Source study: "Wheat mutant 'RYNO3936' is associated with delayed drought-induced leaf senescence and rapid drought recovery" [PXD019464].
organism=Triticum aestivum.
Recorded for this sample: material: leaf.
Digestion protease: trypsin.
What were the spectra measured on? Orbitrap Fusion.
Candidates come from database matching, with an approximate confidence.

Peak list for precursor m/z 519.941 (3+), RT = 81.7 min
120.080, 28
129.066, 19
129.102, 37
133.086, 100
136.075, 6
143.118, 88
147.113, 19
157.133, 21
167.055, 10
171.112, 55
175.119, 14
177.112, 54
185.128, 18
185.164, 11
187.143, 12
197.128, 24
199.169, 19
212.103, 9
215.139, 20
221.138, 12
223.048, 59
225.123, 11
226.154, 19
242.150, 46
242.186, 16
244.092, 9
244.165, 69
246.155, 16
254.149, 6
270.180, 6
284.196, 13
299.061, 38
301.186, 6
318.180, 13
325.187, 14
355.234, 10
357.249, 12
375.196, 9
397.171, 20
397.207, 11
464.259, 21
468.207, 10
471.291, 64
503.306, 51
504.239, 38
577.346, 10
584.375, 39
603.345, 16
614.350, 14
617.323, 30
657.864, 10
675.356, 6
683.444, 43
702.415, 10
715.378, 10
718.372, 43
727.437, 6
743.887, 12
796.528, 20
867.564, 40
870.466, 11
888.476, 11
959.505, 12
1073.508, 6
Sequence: AGDGAFH(cam)FIVEIPK, probability 25%; or AGDGAFHFIVE(cam)IPK, probability 10%
Measured neutral mass: 1556.801 Da
Ion assignments, taking the likeliest candidate:
120.080, 28 immonium F
129.066, 19 b2
129.102, 37 y1-H2O
133.086, 100 ?
136.075, 6 ?
143.118, 88 ?
147.113, 19 y1
157.133, 21 ?
167.055, 10 ?
171.112, 55 ?
175.119, 14 ?
177.112, 54 ?
185.128, 18 ?
185.164, 11 ?
187.143, 12 ?
197.128, 24 ?
199.169, 19 ?
212.103, 9 ?
215.139, 20 ?
221.138, 12 ?
223.048, 59 ?
225.123, 11 ?
226.154, 19 y2-H2O
242.150, 46 ?
242.186, 16 ?
244.092, 9 b3
244.165, 69 y2
246.155, 16 ?
254.149, 6 ?
270.180, 6 ?
284.196, 13 ?
299.061, 38 ?
301.186, 6 ?
318.180, 13 ?
325.187, 14 ?
355.234, 10 ?
357.249, 12 y3
375.196, 9 ?
397.171, 20 ?
397.207, 11 ?
464.259, 21 ?
468.207, 10 ?
471.291, 64 ?
503.306, 51 ?
504.239, 38 ?
577.346, 10 ?
584.375, 39 ?
603.345, 16 ?
614.350, 14 ?
617.323, 30 ?
657.864, 10 y11++
675.356, 6 ?
683.444, 43 ?
702.415, 10 ?
715.378, 10 y12++
718.372, 43 ?
727.437, 6 ?
743.887, 12 y13++
796.528, 20 ?
867.564, 40 ?
870.466, 11 ?
888.476, 11 ?
959.505, 12 ?
1073.508, 6 ?